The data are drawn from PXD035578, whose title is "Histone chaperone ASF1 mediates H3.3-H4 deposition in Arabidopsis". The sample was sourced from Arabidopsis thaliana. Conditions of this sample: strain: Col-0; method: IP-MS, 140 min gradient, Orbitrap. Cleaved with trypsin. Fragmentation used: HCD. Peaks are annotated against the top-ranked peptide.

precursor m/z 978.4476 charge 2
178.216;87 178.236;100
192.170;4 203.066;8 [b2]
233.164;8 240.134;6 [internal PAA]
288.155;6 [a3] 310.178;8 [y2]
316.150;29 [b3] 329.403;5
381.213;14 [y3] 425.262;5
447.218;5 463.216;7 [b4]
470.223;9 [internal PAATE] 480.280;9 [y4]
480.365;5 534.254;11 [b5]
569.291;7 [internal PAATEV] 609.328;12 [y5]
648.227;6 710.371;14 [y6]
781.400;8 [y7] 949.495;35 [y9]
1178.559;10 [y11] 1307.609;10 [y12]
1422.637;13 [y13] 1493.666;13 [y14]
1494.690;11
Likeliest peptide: SDLFADES[Formyl]NPAATEVAYK
How sure: 0.85
Alternatives: none
Mods: formylation on S8; Molecular formula: C85H126N20O33; Calculated mass: 1954.8796 Da; Explained intensity: 49%; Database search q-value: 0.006; Residues the ladder does not order: S1-D2, S8-N9, P10-A11, Y17-K18